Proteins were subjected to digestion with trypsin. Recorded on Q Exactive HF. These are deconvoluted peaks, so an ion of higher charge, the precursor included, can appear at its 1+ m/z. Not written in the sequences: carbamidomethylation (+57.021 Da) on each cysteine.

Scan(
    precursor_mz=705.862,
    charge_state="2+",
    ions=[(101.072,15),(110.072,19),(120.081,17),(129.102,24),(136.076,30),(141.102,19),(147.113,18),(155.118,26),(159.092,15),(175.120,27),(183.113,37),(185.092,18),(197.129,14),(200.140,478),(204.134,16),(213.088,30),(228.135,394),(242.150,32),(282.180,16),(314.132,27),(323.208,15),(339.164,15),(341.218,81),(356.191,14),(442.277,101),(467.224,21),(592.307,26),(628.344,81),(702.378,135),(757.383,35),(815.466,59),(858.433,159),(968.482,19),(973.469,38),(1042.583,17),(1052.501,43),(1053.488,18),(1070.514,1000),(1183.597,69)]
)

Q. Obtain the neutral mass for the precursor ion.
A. Mass (neutral) 1409.709 Da, computed as (m/z − 1.00728) × 2.

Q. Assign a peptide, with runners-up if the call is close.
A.
#1 NIIPDTEGEPLGR, probability 0.99

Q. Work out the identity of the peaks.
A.
| m/z | ion |
|---|---|
| 175.120 | y1 |
| 185.092 | PD-CO internal |
| 200.140 | a2 |
| 213.088 | PD internal |
| 228.135 | b2 |
| 323.208 | b3-H2O |
| 341.218 | b3 |
| 442.277 | y4 |
| 592.307 | y11^2+ |
| 628.344 | y6 |
| 757.383 | y7 |
| 858.433 | y8 |
| 973.469 | y9 |
| 1052.501 | y10-H2O |
| 1053.488 | y10-NH3 |
| 1070.514 | y10 |
| 1183.597 | y11 |

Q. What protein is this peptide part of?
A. Histidine kinase/HSP90-like ATPase domain-containing protein (SMACR_04445, A0A8S8ZWW4), residues 158 to 170.

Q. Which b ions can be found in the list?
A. b2 and b3.

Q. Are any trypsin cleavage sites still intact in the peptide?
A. Count: 0.